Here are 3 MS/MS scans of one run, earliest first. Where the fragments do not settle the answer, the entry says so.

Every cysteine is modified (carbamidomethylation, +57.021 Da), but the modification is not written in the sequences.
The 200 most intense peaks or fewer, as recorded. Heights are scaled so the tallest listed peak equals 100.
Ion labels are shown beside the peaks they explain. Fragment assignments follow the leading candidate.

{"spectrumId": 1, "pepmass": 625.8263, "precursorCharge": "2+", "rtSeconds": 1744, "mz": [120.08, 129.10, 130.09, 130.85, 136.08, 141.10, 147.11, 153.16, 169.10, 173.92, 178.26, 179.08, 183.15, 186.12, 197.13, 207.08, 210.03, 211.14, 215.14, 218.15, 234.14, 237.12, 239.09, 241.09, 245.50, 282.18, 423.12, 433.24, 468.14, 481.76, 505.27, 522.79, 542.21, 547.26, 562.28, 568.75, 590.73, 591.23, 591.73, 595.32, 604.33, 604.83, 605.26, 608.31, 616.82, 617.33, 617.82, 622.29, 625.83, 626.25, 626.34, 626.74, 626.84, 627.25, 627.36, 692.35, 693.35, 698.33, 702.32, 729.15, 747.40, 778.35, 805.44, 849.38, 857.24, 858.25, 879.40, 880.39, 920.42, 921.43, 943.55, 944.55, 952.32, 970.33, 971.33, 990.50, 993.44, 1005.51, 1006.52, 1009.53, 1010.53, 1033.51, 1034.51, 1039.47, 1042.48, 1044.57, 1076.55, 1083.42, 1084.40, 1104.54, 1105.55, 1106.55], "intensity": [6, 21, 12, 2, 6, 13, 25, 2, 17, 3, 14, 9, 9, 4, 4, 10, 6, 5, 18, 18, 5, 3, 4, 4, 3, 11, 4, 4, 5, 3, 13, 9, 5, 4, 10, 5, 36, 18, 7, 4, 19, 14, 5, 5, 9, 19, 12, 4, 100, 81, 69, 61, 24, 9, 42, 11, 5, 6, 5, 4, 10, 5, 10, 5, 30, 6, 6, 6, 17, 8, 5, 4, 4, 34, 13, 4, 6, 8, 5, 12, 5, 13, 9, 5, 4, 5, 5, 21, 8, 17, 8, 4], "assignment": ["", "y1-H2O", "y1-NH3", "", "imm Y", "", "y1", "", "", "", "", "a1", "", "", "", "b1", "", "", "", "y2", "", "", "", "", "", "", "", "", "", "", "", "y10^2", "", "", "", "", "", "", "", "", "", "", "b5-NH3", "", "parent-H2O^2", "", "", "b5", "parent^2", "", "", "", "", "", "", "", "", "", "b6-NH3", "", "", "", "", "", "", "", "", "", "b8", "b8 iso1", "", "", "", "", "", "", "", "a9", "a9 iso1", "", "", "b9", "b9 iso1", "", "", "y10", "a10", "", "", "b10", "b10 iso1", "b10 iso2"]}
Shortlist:
1) [Carbamyl]-YTGTRPSNLAK - 85%
Share of listed intensity explained: 28%; Measured neutral mass: 1249.638 Da; Stretches of unproven order: T2-R5, P6-N8

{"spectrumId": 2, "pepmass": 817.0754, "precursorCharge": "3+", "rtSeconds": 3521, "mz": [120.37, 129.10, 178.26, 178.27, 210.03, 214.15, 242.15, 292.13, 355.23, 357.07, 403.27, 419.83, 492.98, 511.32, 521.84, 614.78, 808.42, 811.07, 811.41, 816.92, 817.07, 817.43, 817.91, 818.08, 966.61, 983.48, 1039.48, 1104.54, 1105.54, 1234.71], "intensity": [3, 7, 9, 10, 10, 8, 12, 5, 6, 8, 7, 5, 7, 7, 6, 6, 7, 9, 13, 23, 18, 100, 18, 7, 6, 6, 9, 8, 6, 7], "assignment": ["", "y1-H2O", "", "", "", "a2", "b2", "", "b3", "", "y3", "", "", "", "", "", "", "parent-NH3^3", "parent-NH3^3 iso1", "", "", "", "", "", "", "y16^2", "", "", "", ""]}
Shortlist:
1) QLLQETEMMKEQVNDLDKQK isolated at M+1 - 60%
Measured neutral mass: 2448.204 Da (M+1 peak)

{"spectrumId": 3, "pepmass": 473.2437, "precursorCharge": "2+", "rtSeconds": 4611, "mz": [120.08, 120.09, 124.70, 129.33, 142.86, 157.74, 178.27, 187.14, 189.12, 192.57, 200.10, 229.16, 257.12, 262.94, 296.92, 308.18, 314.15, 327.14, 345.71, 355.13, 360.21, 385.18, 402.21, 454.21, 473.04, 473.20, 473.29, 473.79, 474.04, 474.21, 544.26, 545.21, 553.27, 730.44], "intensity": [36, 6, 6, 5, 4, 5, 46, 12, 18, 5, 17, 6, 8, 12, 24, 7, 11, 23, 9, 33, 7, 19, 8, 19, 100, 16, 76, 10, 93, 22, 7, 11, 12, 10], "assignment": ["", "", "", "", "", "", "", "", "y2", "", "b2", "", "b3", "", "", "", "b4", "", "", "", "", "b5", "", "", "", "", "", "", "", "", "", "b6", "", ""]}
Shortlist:
1) [Carbamyl]-GVGGACVLVA - 90%
Share of listed intensity explained: 12%; Measured neutral mass: 944.473 Da; Stretches of unproven order: G1-V2, V7-L8, V9-A10

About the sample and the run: Sample: Mus musculus. 80S monosomes isolated; proteins extracted in urea buffer, trypsin digested, desalted on tC18 Sep-Pak; nanoLC (Easy-nLC 1200, PepMap C18 trap and 25 cm analytical column) coupled to Orbitrap Fusion Lumos. Proteolysis: trypsin. The peptide ions were fragmented by HCD; the mass spectrometer was Orbitrap Fusion Lumos.